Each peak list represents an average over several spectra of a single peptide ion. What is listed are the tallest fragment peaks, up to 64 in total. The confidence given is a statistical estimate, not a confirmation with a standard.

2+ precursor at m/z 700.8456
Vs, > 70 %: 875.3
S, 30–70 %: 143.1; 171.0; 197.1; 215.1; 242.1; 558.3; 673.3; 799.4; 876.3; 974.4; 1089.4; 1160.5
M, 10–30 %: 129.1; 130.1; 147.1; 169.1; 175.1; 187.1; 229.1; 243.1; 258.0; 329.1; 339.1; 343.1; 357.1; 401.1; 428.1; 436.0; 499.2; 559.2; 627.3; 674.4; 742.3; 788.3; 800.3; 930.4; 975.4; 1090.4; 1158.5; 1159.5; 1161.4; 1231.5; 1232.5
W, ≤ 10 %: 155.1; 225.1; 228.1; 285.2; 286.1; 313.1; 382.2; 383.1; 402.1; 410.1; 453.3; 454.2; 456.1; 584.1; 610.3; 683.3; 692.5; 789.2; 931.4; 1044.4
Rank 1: EINNMGDQVGPVK
Confidence: almost certain, 99%
Modifications: none; Formula: C58H97N17O21S; Calculated monoisotopic mass: 1399.6766 Da; Residues the ladder does not order: E1-I2, V9-G10, P11-V12
Peak annotations: 215.1 is a2; 799.4 is y8; 129.1 is y1-18; 800.3 is y8 M+1; 329.1 is a3; 343.1 is y3; 930.4 is y9; 147.1 is y1; 499.2 is y5; 229.1 is y2-17; 357.1 is b3; 627.3 is y6; 1158.5 is y11; 339.1 is b3-18; 742.3 is y7; 1044.4 is y10; 225.1 is b2-18; 382.2 is y4-18; 931.4 is y9 M+1; 454.2 is b4-17; 453.3 is b4-18; 228.1 is y2-18; 610.3 is y6-17; 584.1 is b5-18

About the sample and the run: Taxonomy: Zea mays. Ions fragmented via HCD. MS2 resolution: low (0.5 m/z tolerance).